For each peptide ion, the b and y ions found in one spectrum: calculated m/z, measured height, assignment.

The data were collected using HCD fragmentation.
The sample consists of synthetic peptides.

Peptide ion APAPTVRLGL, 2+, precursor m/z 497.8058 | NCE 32
169.097=44 (b2)
240.134=14 (b3)
378.242=50 (y7^2+)
413.761=3 (y8^2+)
458.309=3 (y4)
462.287=9 (y9^2+)
557.377=7 (y5)
658.425=16 (y6)
755.477=100 (y7)
826.515=46 (y8)
923.567=5 (y9)

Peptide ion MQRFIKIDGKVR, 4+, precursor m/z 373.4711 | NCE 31
175.119=28 (y1)
201.645=10 (y3^2+)
230.156=93 (y4^2+)
274.187=100 (y2)
287.669=6 (y5^2+)
344.211=15 (y6^2+)
402.282=6 (y3)
408.259=21 (y7^2+)
411.259=17 (y10^3+)
416.207=10 (b3)
453.945=61 (y11^3+)
459.304=56 (y4)
516.787=20 (b8^2+)
563.276=14 (b4)
574.331=77 (y5)
676.360=17 (b5)
687.415=29 (y6)
804.455=11 (b6)
815.510=6 (y7)

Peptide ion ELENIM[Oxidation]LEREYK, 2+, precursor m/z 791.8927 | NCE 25
147.113=44 (y1)
243.134=31 (b2)
310.176=100 (y2)
372.177=19 (b3)
439.219=12 (y3)
486.219=25 (b4)
595.320=62 (y4)
599.304=25 (b5)
606.308=62 (y9^2+)
637.308=19 (b10^2+)
670.829=75 (y10^2+)
718.840=6 (b11^2+)
724.362=31 (y5)
727.371=38 (y11^2+)
746.339=12 (b6)
837.446=38 (y6)
859.423=6 (b7)
984.482=62 (y7)
988.466=12 (b8)
1097.566=19 (y8)
1144.567=12 (b9)
1211.609=31 (y9)
1273.609=69 (b10)
1340.651=12 (y10)
1436.673=31 (b11)

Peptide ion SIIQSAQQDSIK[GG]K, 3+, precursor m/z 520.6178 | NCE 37
147.113=20 (y1)
201.123=64 (b2)
314.207=10 (b3)
389.251=100 (y2)
442.266=5 (b4)
480.759=1 (y7^2+)
502.335=20 (y3)
516.278=1 (y8^2+)
529.298=6 (b5)
589.367=42 (y4)
600.335=2 (b6)
623.823=1 (y10^2+)
704.394=42 (y5)
832.452=20 (y6)
960.511=7 (y7)
1031.548=10 (y8)
1118.580=24 (y9)

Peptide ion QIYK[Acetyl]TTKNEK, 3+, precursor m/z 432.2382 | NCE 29
147.113=21 (y1)
242.150=2 (b2)
276.155=5 (y2)
310.174=5 (y5^2+)
360.698=16 (y6^2+)
390.198=19 (y3)
445.751=63 (y7^2+)
518.293=24 (y4)
527.282=100 (y8^2+)
574.801=8 (b9^2+)
583.824=6 (y9^2+)
619.341=20 (y5)
720.389=49 (y6)
890.494=10 (y7)

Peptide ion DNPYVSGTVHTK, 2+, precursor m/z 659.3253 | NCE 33
147.113=14 (y1)
230.077=44 (b2)
248.160=10 (y2)
327.130=21 (b3)
385.219=25 (y3)
484.288=5 (y4)
490.193=15 (b4)
496.264=3 (y9^2+)
544.790=68 (y10^2+)
585.336=4 (y5)
589.262=3 (b5)
642.357=21 (y6)
729.389=100 (y7)
828.457=77 (y8)
991.521=24 (y9)
1088.573=21 (y10)

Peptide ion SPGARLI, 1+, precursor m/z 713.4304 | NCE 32
185.092=14 (b2)
242.114=20 (b3)
245.186=6 (y2)
313.151=24 (b4)
401.287=12 (y3)
469.252=100 (b5)
472.324=4 (y4)
529.346=16 (y5)
582.336=37 (b6)
626.398=13 (y6)

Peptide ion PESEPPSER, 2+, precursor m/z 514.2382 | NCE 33
175.119=10 (y1)
227.103=44 (b2)
293.153=7 (y5^2+)
314.135=16 (b3)
443.177=13 (b4)
488.246=9 (y4)
585.299=100 (y5)
714.342=7 (y6)
801.374=63 (y7)
930.416=30 (y8)

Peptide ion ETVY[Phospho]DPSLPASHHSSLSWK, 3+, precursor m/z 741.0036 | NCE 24
147.113=3 (y1)
231.098=5 (b2)
330.166=1 (b3)
491.249=1 (y8^2+)
534.765=2 (y9^2+)
570.283=1 (y10^2+)
573.196=3 (b4)
618.810=78 (y11^2+)
675.352=10 (y12^2+)
688.223=4 (b5)
707.372=2 (y6)
718.868=7 (y13^2+)
767.394=100 (y14^2+)
824.908=35 (y15^2+)
844.431=1 (y7)
946.422=68 (y16^2+)
985.391=2 (b8)
995.957=19 (y17^2+)
1236.612=5 (y11)